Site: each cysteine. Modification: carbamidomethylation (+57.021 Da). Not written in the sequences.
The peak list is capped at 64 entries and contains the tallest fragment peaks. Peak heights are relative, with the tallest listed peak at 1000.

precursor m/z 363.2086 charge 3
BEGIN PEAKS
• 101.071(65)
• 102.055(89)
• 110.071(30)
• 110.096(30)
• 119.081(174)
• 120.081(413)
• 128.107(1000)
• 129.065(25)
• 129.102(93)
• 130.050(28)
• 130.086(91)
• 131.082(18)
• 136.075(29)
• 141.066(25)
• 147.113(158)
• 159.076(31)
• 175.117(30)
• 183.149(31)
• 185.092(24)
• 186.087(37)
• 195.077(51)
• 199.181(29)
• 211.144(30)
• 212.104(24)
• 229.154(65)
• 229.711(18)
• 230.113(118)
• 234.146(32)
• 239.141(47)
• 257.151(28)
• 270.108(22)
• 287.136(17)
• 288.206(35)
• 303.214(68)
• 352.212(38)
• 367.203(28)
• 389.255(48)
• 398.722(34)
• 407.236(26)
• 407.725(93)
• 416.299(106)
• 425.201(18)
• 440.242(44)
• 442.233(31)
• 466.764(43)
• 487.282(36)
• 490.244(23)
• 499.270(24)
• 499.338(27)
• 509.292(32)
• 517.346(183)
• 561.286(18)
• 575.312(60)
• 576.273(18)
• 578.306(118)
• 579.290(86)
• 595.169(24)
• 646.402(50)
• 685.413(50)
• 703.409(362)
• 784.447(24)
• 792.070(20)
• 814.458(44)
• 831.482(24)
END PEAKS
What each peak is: y1+ +K = 147.113, y2+ +R = 303.214, y3+ +L = 416.299, y4+ +T = 517.346, y6+ +GE = 703.409, y6++ = 352.212, y7+ +Q = 831.482, y8++ +T = 466.764, b2+ +[+42.0106]-LT = 257.151, b4+ +QG = 442.233, y1-H2O+ = 129.102, y1-NH3+ = 130.086, y4-H2O+ = 499.338, y6-H2O+ = 685.413, y7-H2O++ = 407.236, y7-NH3++ = 407.725, b2-H2O+ = 239.141, b3-H2O+ = 367.203, b4-NH3+ = 425.201, a1+ = 128.107, a2+ = 229.154, int QG = 186.087, int TQ-H2O = 212.104, int TQ = 230.113, int TQG = 287.136, immonium Q = 101.071, immonium E = 102.055
First choice: [+42.0106]-LTQGETLRK - 99%
Chemical formula: C46H82N14O16
Calculated monoisotopic mass: 1086.6033 Da
Bond coverage: 8 of 8
Protein: Delta(24)-sterol reductase (DHCR24, Q15392)
Organism: Homo sapiens
Neutral mass: 1086.604 Da

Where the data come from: Taxonomy: Homo sapiens. The digestion used trypsin. Precursor fragmentation: HCD.